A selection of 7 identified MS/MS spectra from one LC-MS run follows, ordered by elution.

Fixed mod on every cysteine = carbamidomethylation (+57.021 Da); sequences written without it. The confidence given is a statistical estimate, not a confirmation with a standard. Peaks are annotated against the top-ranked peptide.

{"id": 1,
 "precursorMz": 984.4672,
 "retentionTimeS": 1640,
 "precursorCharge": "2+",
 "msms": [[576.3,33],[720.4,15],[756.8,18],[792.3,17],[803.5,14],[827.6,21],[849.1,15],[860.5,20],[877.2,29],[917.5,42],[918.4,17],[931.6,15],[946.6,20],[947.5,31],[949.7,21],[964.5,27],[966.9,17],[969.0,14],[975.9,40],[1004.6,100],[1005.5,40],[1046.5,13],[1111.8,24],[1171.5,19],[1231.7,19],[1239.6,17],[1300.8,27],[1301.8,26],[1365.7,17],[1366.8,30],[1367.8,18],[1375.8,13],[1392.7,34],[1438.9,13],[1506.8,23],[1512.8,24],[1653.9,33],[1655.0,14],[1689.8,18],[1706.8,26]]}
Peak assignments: 576.3 y5; 720.4 b6-NH3; 803.5 y7; 827.6 y15²⁺; 860.5 y8; 877.2 y16²⁺; 917.5 y9; 918.4 y9 M+1; 946.6 b8-H2O; 947.5 b8-NH3; 964.5 b8; 975.9 prec-H2O²⁺; 1004.6 y10; 1005.5 y10 M+1; 1231.7 y12; 1392.7 b13; 1506.8 y14 or b14; 1653.9 y15; 1655.0 y15 M+1; 1689.8 b16-NH3; 1706.8 b16
Proposed sequence: NTVFDCNISGGNINTVSR, probability 0.99

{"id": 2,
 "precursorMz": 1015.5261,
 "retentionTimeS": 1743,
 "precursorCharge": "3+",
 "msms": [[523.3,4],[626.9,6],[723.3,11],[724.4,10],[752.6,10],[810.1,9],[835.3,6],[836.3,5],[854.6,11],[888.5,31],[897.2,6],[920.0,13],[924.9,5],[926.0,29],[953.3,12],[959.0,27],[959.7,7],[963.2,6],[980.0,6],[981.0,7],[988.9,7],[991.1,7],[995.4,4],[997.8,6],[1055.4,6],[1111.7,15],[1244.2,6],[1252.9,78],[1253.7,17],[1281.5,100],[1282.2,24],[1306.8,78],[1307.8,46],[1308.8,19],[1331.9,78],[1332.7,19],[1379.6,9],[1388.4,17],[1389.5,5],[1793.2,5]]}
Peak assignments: 523.3 b6-H2O; 626.9 y11²⁺; 752.6 y6; 810.1 y14²⁺; 854.6 y23³⁺; 897.2 b17²⁺; 920.0 y25-H2O³⁺; 926.0 y25³⁺; 959.0 y26³⁺; 981.0 b19²⁺; 1055.4 y18²⁺; 1111.7 y19²⁺; 1252.9 y22²⁺; 1281.5 y23²⁺; 1331.9 y24²⁺; 1379.6 y25-H2O²⁺ or y25-NH3²⁺; 1388.4 y25²⁺
Proposed sequence: AVVLTGPGQLEMTERPIPACGDHEVLVR, probability 0.90

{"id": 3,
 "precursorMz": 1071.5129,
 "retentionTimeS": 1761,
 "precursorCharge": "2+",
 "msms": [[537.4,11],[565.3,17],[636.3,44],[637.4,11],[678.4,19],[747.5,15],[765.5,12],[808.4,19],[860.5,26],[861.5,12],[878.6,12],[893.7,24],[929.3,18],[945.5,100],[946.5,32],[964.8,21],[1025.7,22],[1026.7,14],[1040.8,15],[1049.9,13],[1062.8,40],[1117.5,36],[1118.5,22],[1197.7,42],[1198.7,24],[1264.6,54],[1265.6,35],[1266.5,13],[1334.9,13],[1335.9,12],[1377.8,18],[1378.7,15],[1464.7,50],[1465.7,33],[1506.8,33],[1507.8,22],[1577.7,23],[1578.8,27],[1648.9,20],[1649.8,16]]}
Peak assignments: 537.4 y4 or a6; 565.3 b6; 636.3 y5; 637.4 y5 M+1; 678.4 b7; 747.5 b8-H2O; 765.5 b8; 808.4 y7; 860.5 b9-H2O; 861.5 b9-H2O M+1; 878.6 b9; 893.7 y16²⁺; 929.3 y17²⁺; 945.5 y8; 946.5 y8 M+1; 964.8 y18²⁺; 1025.7 b10; 1026.7 b10 M+1; 1062.8 prec-H2O²⁺; 1117.5 y10; 1118.5 y10 M+1; 1197.7 b12; 1198.7 b12 M+1; 1264.6 y11; 1265.6 y11 M+1; 1334.9 b13; 1335.9 b13 M+1; 1377.8 y12; 1378.7 y12 M+1; 1464.7 y13; 1465.7 y13 M+1; 1506.8 b15; 1507.8 b15 M+1; 1577.7 y14; 1578.8 y14 M+1; 1648.9 y15; 1649.8 y15 M+1
Proposed sequence: TLAAHALSIFGDHGDVMACR, probability 0.99

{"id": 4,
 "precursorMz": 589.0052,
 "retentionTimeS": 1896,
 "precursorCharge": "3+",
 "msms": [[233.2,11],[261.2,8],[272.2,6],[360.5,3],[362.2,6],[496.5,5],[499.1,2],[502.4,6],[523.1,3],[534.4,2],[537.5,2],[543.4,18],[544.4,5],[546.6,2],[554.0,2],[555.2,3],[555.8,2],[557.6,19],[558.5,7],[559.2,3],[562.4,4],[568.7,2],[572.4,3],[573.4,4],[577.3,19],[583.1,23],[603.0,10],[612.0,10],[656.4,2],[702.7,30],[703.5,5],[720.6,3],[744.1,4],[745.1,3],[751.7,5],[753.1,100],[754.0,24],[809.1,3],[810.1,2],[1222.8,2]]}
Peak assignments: 233.2 a2; 261.2 b2; 272.2 y5²⁺; 362.2 b3; 502.4 y14³⁺; 543.4 y5; 544.4 y5 M+1; 555.2 b10²⁺; 583.1 prec-H2O³⁺; 603.0 b11-H2O²⁺; 612.0 b11²⁺; 656.4 y6; 702.7 y13²⁺; 744.1 y14-H2O²⁺; 753.1 y14²⁺; 1222.8 b11
Proposed sequence: FITPELHGTILPGITR, probability 0.90

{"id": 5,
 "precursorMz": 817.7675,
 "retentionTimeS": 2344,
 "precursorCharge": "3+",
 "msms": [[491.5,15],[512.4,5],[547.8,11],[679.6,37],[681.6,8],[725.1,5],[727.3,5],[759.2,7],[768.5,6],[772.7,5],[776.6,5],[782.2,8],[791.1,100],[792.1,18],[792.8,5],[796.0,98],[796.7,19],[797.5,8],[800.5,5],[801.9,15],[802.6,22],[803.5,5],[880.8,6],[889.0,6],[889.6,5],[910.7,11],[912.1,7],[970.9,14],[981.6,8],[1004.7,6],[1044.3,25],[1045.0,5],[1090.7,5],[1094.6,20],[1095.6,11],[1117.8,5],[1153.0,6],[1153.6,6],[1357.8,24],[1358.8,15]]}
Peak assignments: 491.5 b9²⁺; 512.4 y4; 547.8 b10²⁺; 679.6 y12²⁺; 681.6 b13²⁺; 725.1 b14²⁺; 768.5 b15²⁺; 889.0 b17²⁺; 910.7 b8; 970.9 b18²⁺; 981.6 b9; 1044.3 b19²⁺; 1090.7 y9; 1094.6 b10; 1095.6 b10 M+1; 1117.8 b20²⁺; 1357.8 y12; 1358.8 y12 M+1
Proposed sequence: RVPAEDIEAIPGISSLQYFFAK, probability 0.99

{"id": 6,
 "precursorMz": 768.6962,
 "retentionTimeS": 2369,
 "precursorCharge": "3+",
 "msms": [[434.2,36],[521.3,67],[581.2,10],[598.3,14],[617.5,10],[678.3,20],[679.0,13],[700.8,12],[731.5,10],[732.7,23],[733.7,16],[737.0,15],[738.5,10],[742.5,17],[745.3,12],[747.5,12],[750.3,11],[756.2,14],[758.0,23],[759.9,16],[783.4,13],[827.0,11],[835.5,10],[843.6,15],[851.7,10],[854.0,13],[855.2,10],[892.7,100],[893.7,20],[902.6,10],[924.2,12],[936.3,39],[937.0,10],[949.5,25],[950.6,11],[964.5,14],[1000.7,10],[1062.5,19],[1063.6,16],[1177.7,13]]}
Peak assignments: 434.2 y4; 521.3 y5; 598.3 b6; 678.3 y12²⁺; 745.3 b7 or y7-NH3; 827.0 b15-H2O²⁺; 854.0 y15²⁺; 892.7 b16²⁺; 936.3 b17²⁺; 949.5 b9; 950.6 b9 M+1; 964.5 y9 or b18²⁺; 1062.5 b10; 1063.6 b10 M+1; 1177.7 b11
Proposed sequence: IGAENIFGFLDYSDQISGSDR, probability 0.90

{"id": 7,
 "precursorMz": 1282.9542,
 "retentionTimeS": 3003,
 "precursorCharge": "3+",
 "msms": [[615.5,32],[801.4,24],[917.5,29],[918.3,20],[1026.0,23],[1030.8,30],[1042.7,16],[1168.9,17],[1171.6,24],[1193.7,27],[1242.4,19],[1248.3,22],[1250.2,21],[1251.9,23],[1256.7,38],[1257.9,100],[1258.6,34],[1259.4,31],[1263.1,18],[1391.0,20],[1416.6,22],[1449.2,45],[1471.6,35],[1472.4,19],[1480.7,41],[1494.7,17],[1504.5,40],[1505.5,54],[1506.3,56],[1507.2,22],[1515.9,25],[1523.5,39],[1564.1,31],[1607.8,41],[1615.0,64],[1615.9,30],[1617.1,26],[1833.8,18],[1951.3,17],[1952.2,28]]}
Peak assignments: 615.5 b6; 801.4 b7; 917.5 y7; 1030.8 y8; 1193.7 y9; 1480.7 y24²⁺; 1494.7 y11; 1607.8 y12
Proposed sequence: ITTELGWSPSYTFEQGIVETIDWYLNNQDWLK, probability 0.90

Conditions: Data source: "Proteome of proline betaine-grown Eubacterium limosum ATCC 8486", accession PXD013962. The sample comes from Eubacterium limosum. Sample details: strain: ATCC 8486; material: cells; medium: defined medium with 50 mM proline betaine; treatment: growth substrate proline betaine. The proteins had been digested by trypsin. Measured on Orbitrap Fusion. Fragment m/z values are accurate only to about 0.5.